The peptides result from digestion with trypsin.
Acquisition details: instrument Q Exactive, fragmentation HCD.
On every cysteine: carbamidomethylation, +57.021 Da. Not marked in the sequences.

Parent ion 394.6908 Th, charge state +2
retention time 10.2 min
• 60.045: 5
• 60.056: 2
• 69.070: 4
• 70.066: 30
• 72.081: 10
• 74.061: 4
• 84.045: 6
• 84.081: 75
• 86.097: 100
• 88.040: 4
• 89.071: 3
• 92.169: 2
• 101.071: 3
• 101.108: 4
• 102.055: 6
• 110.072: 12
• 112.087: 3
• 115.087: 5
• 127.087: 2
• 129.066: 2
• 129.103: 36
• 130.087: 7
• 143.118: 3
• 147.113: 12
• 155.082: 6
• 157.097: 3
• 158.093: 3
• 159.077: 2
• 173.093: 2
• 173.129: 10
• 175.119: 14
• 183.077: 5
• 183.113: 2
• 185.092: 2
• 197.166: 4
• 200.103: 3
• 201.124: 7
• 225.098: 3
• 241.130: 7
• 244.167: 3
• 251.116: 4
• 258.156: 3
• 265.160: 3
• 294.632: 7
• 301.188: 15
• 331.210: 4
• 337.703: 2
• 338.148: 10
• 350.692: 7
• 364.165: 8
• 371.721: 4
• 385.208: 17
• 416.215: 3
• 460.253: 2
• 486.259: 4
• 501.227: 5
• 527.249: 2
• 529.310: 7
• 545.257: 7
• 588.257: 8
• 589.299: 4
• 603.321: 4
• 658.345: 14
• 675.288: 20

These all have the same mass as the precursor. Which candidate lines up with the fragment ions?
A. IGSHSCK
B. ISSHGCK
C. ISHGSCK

Final answer: B, ISSHGCK.

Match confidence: confident
Labelled peaks: 147.113 [y1], 364.165 [y3], 501.227 [y4], 251.116 [y4^2+], 588.257 [y5], 294.632 [y5^2+], 675.288 [y6], 338.148 [y6^2+], 201.124 [b2], 129.103 [y1-H2O], 130.087 [y1-NH3], 183.113 [b2-H2O], 173.129 [a2], 60.045 [immonium S], 84.081 [immonium K-NH3], 86.097 [immonium L/I], 101.108 [immonium K], 110.072 [immonium H]